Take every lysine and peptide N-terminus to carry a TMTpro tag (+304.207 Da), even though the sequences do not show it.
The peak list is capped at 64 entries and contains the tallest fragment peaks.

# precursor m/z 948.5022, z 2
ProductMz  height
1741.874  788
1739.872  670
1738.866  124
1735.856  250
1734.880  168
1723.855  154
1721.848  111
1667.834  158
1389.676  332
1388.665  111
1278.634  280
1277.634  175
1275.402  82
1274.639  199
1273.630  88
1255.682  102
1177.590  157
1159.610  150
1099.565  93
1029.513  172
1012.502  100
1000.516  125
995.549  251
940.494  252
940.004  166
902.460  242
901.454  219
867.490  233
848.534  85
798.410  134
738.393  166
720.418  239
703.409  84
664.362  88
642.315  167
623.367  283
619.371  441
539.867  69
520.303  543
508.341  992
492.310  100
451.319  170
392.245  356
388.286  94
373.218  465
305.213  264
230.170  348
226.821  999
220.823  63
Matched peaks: 305.213 whole tag, 392.245 b1, 451.319 y1, 492.310 a2, 508.341 y2, 520.303 b2, 619.371 b3, 623.367 y3, 720.418 b4, 738.393 y4, 867.490 b5, 901.454 y5, 902.460 y5 M+1, 995.549 b6, 1029.513 y6, 1273.630 b8, 1277.634 y8, 1388.665 b9
Interpretation: SQVTFQYDDGK, confident, 99%
Error: -1.2 ppm
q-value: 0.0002
Measured neutral mass: 1894.990 Da

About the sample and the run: Cleavage enzyme: trypsin. The mass spectrometer was Orbitrap Fusion Lumos.